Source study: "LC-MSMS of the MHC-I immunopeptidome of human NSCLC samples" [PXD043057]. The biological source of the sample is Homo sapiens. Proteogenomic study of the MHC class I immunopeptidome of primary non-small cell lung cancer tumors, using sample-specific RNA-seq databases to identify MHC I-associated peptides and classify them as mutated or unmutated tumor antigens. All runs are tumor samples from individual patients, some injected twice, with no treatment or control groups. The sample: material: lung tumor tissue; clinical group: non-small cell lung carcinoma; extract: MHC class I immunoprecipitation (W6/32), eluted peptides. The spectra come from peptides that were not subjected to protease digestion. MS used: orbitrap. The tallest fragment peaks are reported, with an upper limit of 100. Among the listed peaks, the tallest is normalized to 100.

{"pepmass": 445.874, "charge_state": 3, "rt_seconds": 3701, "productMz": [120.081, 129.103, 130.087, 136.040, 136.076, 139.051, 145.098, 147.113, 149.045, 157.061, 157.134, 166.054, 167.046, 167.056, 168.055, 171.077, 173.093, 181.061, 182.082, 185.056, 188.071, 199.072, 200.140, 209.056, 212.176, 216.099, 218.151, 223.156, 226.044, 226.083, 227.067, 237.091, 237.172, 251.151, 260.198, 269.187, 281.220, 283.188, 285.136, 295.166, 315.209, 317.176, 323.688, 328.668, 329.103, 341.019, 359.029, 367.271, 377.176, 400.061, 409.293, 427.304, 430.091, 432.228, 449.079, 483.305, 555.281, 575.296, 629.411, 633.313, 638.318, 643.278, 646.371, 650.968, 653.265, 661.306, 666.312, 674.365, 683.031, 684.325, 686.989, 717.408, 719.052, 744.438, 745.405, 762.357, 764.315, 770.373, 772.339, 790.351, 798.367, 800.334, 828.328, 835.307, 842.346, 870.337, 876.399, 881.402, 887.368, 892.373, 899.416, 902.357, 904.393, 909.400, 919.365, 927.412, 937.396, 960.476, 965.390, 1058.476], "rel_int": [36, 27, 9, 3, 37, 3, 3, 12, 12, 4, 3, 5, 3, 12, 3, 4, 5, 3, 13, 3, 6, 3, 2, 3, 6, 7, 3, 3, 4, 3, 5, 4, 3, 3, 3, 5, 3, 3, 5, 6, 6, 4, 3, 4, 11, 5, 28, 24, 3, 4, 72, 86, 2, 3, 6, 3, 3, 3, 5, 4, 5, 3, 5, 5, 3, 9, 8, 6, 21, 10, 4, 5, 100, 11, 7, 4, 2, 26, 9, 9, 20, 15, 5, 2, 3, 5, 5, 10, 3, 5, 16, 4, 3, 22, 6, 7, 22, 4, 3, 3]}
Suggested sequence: NENERNFHIY (highly likely, 90%)
Modifications: none | Theoretical neutral mass: 1334.6004 Da | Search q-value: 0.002 | Protein: Unconventional myosin-If (MYO1F, O00160) | Position in protein: 201-210 | Protein's organism: Homo sapiens | Measured neutral mass: 1334.600 Da | Stretches of unproven order: N1-R5, N6-F7
Annotation: {"120.081": "Imm-F", "136.076": "Imm-Y", "182.082": "y1+", "216.099": "a2+", "226.083": "b2-H2O+", "227.067": "b2-NH3+", "295.166": "y2+", "432.228": "y3+", "643.278": "b5+", "876.399": "a7+", "887.368": "b7-NH3+", "904.393": "b7+", "960.476": "y7-H2O+"}